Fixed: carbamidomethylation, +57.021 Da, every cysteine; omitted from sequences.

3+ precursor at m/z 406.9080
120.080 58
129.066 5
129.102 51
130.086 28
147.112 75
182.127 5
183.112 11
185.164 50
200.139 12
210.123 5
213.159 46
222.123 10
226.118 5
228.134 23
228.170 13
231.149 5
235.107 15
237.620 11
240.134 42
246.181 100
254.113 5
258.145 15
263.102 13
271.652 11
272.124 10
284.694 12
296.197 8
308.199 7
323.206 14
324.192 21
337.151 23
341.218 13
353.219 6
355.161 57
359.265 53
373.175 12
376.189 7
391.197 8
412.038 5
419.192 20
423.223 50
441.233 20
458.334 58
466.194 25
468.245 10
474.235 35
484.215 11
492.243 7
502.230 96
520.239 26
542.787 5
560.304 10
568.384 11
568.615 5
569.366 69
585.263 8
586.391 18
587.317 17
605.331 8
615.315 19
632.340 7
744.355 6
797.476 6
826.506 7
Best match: EKDFLQVIVK (0.99)
Mods: none | Calculated monoisotopic mass: 1217.7020 Da | Precursor mass error: +0.2 ppm | Matched intensity: 69% | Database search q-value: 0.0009 | Neutral mass: 1217.702 Da | Stretches of unproven order: E1-K2
Explained peaks:
- 120.08: immonium F
- 129.10: y1-H2O
- 130.09: y1-NH3
- 147.11: y1
- 185.16: internal VI-CO
- 200.14: internal QV-CO
- 213.16: internal VI
- 228.13: internal QV
- 228.17: y2-H2O
- 235.11: internal DF-CO
- 240.13: b2-H2O
- 246.18: y2
- 258.15: b2
- 263.10: internal DF
- 341.22: internal LQV
- 355.16: b3-H2O
- 359.27: y3
- 373.18: b3
- 376.19: internal DFL
- 391.20: internal KDF
- 458.33: y4
- 492.24: a4
- 502.23: b4-H2O
- 520.24: b4
- 569.37: y5-NH3
- 586.39: y5
- 615.32: b5-H2O
- 744.36: b6-NH3

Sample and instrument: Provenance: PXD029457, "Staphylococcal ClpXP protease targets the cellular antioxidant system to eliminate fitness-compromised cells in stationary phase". This one is from Staphylococcus aureus. Digestion protease: trypsin. Mass spectrometer: Orbitrap Fusion Lumos.